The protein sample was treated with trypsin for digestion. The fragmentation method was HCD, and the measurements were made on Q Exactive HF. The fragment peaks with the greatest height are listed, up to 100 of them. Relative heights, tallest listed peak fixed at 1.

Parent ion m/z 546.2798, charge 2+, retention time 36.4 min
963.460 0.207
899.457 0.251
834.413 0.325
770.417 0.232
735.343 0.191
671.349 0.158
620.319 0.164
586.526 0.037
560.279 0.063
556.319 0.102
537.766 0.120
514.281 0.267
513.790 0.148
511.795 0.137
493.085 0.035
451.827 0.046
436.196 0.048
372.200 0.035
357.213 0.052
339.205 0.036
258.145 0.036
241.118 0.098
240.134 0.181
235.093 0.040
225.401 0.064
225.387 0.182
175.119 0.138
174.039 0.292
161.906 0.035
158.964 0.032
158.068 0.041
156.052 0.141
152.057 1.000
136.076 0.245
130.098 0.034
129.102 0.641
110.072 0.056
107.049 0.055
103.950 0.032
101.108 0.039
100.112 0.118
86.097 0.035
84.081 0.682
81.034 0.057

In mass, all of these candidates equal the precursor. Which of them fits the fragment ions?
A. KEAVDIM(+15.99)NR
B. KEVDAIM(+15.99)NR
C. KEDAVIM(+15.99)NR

Answer: B, KEVDAIM(+15.99)NR. How many b and y ions does each candidate match? 5 for A, 8 for B and 5 for C.

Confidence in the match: 99%
Matched peaks: 175.12 = y1, 436.20 = y3, 620.32 = y5, 735.34 = y6, 834.41 = y7, 963.46 = y8, 258.15 = b2, 357.21 = b3, 372.20 = y3-CH4SO, 556.32 = y5-CH4SO, 671.35 = y6-CH4SO, 770.42 = y7-CH4SO, 899.46 = y8-CH4SO, 240.13 = b2-H2O, 241.12 = b2-NH3, 339.21 = b3-H2O, 101.11 = a1, 514.28 = precursor-CH4SO(2+), 537.77 = precursor-NH3(2+), 84.08 = K-NH3 immonium, 86.10 = L/I immonium